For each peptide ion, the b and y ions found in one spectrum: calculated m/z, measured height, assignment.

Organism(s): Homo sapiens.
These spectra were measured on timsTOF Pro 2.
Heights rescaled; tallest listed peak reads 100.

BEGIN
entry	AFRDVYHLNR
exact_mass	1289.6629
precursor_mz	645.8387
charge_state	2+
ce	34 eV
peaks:
m=889.43;h=100 [b7] m=539.30;h=91 [y4] m=752.37;h=89 [b6] m=589.31;h=84 [b5] m=1002.52;h=81 [b8] m=375.21;h=79 [b3]
m=916.46;h=77 [y7] m=490.24;h=56 [b4] m=1116.56;h=47 [b9] m=402.25;h=21 [y3] m=702.37;h=19 [y5] m=801.44;h=19 [y6]
END

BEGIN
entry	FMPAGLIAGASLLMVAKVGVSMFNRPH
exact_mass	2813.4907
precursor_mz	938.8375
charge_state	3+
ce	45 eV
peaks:
m=1342.70;h=100 [y12] m=1043.06;h=89 [y20^2+] m=1184.65;h=74 [y23^2+] m=1007.54;h=70 [y19^2+] m=801.43;h=69 [b8] m=943.51;h=63 [y17^2+]
m=1156.14;h=63 [y22^2+] m=1099.60;h=60 [y21^2+] m=1268.70;h=54 [y25^2+] m=987.48;h=50 [y8] m=730.40;h=44 [b7] m=409.23;h=34 [y3]
m=888.41;h=33 [y7] m=1044.50;h=30 [y9] m=636.34;h=14 [y11^2+] m=1143.57;h=14 [y10]
END

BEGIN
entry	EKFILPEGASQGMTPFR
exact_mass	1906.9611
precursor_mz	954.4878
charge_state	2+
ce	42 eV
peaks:
m=923.44;h=100 [y8] m=1503.76;h=94 [y14] m=518.30;h=86 [b4] m=1277.59;h=83 [y12] m=405.21;h=67 [b3] m=1180.54;h=67 [y11]
m=1200.63;h=58 [b11] m=1650.83;h=53 [y15] m=651.33;h=44 [y5] m=419.24;h=41 [y3] m=728.43;h=34 [b6] m=985.54;h=34 [b9]
m=1388.69;h=34 [b13] m=1390.68;h=34 [y13] m=1051.50;h=33 [y10] m=631.38;h=17 [b5] m=520.29;h=16 [y4]
END

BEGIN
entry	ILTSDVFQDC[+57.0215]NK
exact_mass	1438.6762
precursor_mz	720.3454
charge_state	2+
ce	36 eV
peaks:
m=421.19;h=100 [y3] m=261.16;h=67 [y2] m=811.34;h=54 [y6] m=536.21;h=52 [y4] m=1326.60;h=38 [y11] m=227.18;h=37 [b2]
m=1213.52;h=36 [y10] m=664.27;h=34 [y5] m=1112.47;h=27 [y9] m=629.35;h=26 [b6] m=1025.44;h=25 [y8] m=328.22;h=20 [b3]
m=910.41;h=16 [y7]
END

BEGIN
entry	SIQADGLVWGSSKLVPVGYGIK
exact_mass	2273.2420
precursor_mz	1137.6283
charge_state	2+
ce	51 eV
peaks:
m=733.42;h=100 [y7] m=400.22;h=79 [b4] m=970.50;h=71 [b9] m=572.27;h=69 [b6] m=784.42;h=45 [b8] m=480.28;h=29 [y4]
m=1541.83;h=24 [b15] m=1490.84;h=18 [y14] m=685.35;h=14 [b7] m=1304.76;h=14 [y13] m=1160.70;h=13 [y11] m=1589.91;h=13 [y15]
m=537.30;h=12 [y5]
END

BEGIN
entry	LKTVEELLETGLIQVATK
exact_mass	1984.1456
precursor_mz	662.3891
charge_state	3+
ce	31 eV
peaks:
m=546.32;h=100 [y5] m=607.34;h=76 [b11^2+] m=829.51;h=62 [y8] m=930.56;h=50 [y9] m=1055.60;h=49 [b9] m=659.41;h=46 [y6]
m=813.47;h=46 [b7] m=926.56;h=43 [b8] m=418.27;h=36 [y4] m=700.39;h=26 [b6] m=1059.60;h=23 [y10] m=772.49;h=18 [y7]
m=1213.67;h=13 [b11] m=528.30;h=12 [b9^2+]
END

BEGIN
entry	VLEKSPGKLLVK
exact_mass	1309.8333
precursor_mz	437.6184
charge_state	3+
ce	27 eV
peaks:
m=606.39;h=100 [y11^2+] m=377.76;h=78 [y7^2+] m=472.35;h=57 [y4] m=557.33;h=50 [b5] m=549.85;h=46 [y10^2+] m=359.27;h=38 [y3]
m=841.55;h=32 [y8] m=485.33;h=31 [y9^2+] m=657.47;h=30 [y6] m=754.52;h=30 [y7] m=969.65;h=15 [y9]
END

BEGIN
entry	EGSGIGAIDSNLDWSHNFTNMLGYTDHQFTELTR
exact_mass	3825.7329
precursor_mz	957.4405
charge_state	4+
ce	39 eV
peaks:
m=1146.55;h=100 [y9] m=685.35;h=96 [b8] m=1413.65;h=91 [y23^2+] m=572.27;h=82 [b7] m=1163.04;h=65 [y19^2+] m=705.84;h=63 [y11^2+]
m=1357.11;h=63 [y22^2+] m=766.41;h=61 [y6] m=800.38;h=54 [b9] m=913.43;h=49 [y15^2+] m=1037.49;h=49 [y17^2+] m=1114.54;h=46 [b12]
m=1247.60;h=46 [y10] m=1180.53;h=44 [b22^2+] m=1299.60;h=44 [y21^2+] m=501.23;h=42 [b6] m=516.27;h=40 [y8^2+] m=444.21;h=37 [b5]
m=1094.51;h=21 [y18^2+] m=331.12;h=19 [b4] m=963.95;h=19 [y16^2+] m=624.30;h=18 [y10^2+] m=894.47;h=18 [y7] m=1206.56;h=18 [y20^2+]
END

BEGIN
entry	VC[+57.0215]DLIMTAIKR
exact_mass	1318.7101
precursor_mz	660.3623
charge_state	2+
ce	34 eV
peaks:
m=719.42;h=100 [y6] m=375.13;h=66 [b3] m=1060.62;h=58 [y9] m=732.34;h=51 [b6] m=1220.65;h=50 [y10] m=832.51;h=49 [y7]
m=487.34;h=44 [y4] m=260.11;h=39 [b2] m=833.39;h=28 [b7] m=488.22;h=17 [b4] m=601.30;h=14 [b5] m=416.30;h=12 [y3]
m=945.59;h=12 [y8] m=1017.51;h=12 [b9]
END

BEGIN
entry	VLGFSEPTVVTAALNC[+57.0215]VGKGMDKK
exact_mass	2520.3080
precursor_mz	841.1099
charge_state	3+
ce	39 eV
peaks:
m=763.41;h=100 [y7] m=945.00;h=100 [y18^2+] m=746.88;h=96 [y14^2+] m=845.95;h=70 [y16^2+] m=1155.09;h=66 [y22^2+] m=625.32;h=63 [y11^2+]
m=1211.63;h=58 [y23^2+] m=1001.03;h=55 [b20^2+] m=521.28;h=49 [y4] m=633.32;h=49 [b6] m=213.16;h=42 [b2] m=706.39;h=42 [y6]
m=1136.56;h=42 [y10] m=1053.04;h=36 [y20^2+] m=1272.68;h=34 [b13] m=1249.64;h=22 [y11] m=568.78;h=19 [y10^2+] m=1320.68;h=16 [y12]
m=275.21;h=15 [y2] m=1391.71;h=15 [y13]
END

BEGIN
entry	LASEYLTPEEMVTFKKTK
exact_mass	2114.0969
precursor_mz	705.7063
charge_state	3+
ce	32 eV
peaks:
m=376.74;h=100 [y6^2+] m=669.36;h=90 [y11^2+] m=922.48;h=87 [y15^2+] m=966.00;h=85 [y16^2+] m=719.88;h=70 [y12^2+] m=752.47;h=65 [y6]
m=778.40;h=51 [b7] m=851.53;h=46 [y7] m=1337.71;h=46 [y11] m=776.43;h=39 [y13^2+] m=504.35;h=32 [y4] m=564.27;h=29 [b5]
m=620.83;h=29 [y10^2+] m=1001.51;h=28 [y17^2+] m=376.26;h=13 [y3] m=401.20;h=13 [b4] m=857.96;h=13 [y14^2+] m=1133.54;h=12 [b10]
END

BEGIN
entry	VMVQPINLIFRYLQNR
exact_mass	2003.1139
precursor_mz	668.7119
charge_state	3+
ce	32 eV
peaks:
m=837.98;h=100 [y13^2+] m=458.24;h=97 [b4] m=773.95;h=69 [y12^2+] m=330.18;h=59 [b3] m=887.51;h=59 [y14^2+] m=668.88;h=55 [y10^2+]
m=725.42;h=50 [y11^2+] m=231.12;h=39 [b2] m=693.37;h=35 [y5] m=555.31;h=31 [y8^2+] m=953.03;h=18 [y15^2+] m=611.86;h=14 [y9^2+]
m=915.51;h=14 [b15^2+]
END